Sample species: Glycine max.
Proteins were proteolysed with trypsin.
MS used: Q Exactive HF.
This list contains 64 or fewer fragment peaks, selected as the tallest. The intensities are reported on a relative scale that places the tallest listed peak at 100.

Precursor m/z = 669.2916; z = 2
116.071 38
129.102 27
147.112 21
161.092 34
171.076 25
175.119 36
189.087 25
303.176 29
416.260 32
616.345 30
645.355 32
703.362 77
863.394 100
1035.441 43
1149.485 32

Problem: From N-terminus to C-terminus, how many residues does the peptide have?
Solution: 12 residues long.

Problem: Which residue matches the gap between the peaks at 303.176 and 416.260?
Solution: For a gap of 113.084, the match is leucine or isoleucine (L/I), with residue mass 113.084.

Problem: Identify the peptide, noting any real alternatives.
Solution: STNGDC[Carbamidomethyl]SAELQR
Conf.: 99%

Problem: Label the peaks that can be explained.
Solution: 161.092 (a2), 171.076 (b2-H2O), 175.119 (y1), 189.087 (b2), 303.176 (y2), 416.260 (y3), 616.345 (y5), 703.362 (y6), 863.394 (y7), 1035.441 (y9), 1149.485 (y10)

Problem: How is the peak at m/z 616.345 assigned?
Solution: The peak at m/z 616.345 is assigned to y5, which represents the last 5 residues (AELQR), charge 1+.

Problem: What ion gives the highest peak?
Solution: The ion observed at m/z 863.394 is y7. It represents the last 7 residues (CSAELQR), charge 1+.

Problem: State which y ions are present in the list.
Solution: y1, y2, y3, y5, y6, y7, y9 and y10.